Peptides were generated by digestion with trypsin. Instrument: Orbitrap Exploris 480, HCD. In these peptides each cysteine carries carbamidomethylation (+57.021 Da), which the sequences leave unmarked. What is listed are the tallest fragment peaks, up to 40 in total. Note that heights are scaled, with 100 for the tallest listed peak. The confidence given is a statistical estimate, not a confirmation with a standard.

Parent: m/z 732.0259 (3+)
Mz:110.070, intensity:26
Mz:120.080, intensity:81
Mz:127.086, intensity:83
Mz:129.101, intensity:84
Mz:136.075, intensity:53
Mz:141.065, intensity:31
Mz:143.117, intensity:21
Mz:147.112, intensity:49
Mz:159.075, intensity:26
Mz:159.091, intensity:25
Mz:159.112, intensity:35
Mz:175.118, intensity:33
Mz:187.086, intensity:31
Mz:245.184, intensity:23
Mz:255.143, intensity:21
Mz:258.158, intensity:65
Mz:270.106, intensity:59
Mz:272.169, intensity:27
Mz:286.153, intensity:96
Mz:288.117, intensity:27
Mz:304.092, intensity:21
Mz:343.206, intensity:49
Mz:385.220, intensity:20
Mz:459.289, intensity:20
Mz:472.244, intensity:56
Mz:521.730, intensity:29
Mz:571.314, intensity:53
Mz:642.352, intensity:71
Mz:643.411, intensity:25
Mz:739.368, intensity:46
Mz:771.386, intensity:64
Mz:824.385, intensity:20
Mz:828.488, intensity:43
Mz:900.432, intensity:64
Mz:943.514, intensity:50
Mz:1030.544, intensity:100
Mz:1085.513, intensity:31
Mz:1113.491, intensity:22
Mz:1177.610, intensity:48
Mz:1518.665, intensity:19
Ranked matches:
#1 VWVYKGDNFGQEEAVEAPR [99%]
PTMs: none
Matched intensity: 47%
Bond coverage: 12 of 18
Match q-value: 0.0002
Observed mass: 2193.056 Da
Stretches of unproven order: V1-W2, Y4-K5, G6-F9, G10-Q11
Labelled peaks:
120.080: imm(F)
136.075: imm(Y)
159.091: imm(W)
175.118: y1
255.143: y2-NH3
258.158: a2
272.169: y2
286.153: b2
343.206: y3
385.220: b3
472.244: y4
571.314: y5
642.352: y6
771.386: y7
900.432: y8
1085.513: y10
1518.665: y14